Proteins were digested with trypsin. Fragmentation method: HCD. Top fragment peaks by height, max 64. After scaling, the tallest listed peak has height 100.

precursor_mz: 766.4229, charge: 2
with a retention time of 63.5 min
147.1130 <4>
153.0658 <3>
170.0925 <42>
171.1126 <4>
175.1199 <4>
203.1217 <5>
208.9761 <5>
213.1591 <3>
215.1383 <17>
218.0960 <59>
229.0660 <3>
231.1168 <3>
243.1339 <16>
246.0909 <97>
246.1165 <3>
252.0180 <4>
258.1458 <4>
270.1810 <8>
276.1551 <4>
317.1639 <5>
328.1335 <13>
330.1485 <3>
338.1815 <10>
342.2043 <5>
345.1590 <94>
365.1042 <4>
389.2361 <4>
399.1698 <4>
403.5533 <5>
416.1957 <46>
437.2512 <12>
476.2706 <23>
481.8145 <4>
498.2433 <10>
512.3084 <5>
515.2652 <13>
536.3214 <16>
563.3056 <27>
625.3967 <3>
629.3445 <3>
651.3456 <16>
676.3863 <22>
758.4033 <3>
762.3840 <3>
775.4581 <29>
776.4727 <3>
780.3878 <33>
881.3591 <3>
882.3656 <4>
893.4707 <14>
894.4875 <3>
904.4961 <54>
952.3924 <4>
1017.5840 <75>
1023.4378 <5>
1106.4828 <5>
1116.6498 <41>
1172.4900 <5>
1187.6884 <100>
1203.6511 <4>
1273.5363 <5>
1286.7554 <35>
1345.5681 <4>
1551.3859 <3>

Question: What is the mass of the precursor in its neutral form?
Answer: 1530.831 Da, i.e. (m/z − 1.00728) × 2.

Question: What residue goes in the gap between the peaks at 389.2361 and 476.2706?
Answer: The gap equals 87.0345 and corresponds to serine (S), which has a residue mass of 87.0320.

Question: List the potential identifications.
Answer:
1) NMVAVLEVISSLEK: confident

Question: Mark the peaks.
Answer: 147.1130: y1, 276.1551: y2, 389.2361: y3, 476.2706: y4, 563.3056: y5, 676.3863: y6, 775.4581: y7, 904.4961: y8, 1017.5840: y9, 1116.6498: y10, 1187.6884: y11, 1286.7554: y12, 246.0909: b2, 345.1590: b3, 416.1957: b4, 515.2652: b5, 258.1458: y2-18, 229.0660: b2-17, 328.1335: b3-17, 399.1698: b4-17, 498.2433: b5-17, 218.0960: a2, 317.1639: a3, 171.1126: int. VA, 203.1217: int. MV-28, 213.1591: int. VL, 215.1383: int. LE-28, 231.1168: int. MV, 243.1339: int. LE, 270.1810: int. VAV, 342.2043: int. VLE

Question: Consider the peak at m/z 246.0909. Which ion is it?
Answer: That's b2 at m/z 246.0909, in other words the first 2 residues (NM), charge 1+.

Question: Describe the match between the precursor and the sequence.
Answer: Error in ppm: -1.0 (calculated m/z 766.4236).